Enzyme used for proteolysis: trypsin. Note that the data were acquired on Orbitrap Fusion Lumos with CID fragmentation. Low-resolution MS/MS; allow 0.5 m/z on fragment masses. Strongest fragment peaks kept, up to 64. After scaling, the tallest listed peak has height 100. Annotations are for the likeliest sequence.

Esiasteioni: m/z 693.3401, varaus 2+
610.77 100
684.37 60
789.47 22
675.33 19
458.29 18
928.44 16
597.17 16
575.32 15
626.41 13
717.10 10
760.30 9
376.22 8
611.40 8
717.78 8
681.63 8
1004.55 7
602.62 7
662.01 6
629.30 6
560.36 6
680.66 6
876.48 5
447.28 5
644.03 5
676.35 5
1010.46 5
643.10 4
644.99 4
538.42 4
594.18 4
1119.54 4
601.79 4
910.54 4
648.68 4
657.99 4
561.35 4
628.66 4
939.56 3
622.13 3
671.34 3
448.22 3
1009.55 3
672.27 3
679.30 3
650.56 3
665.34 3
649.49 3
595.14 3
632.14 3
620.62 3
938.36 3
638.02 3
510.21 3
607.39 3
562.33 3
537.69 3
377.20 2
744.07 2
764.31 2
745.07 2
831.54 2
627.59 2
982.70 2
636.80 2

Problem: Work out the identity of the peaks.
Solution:
y4+ 510.21
y5+ +S 597.17
y6+ +Y 760.30
y8+ +PA 928.44
b2+ +(+229.16)-DI 458.29
b4+ +PA 626.41
b5+ +Y 789.47
b6+ +S 876.48
b7+ +Q 1004.55
b8+ +D 1119.54
precursor-H2O++ 684.37
b4+ iso1 627.59

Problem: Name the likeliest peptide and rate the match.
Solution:
1) (+229.16)-DIPAYSQDTF	confident, 99%

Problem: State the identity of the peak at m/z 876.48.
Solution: Assignment for m/z 876.48: b6+, i.e. the first 6 residues (DIPAYS), charge 1+.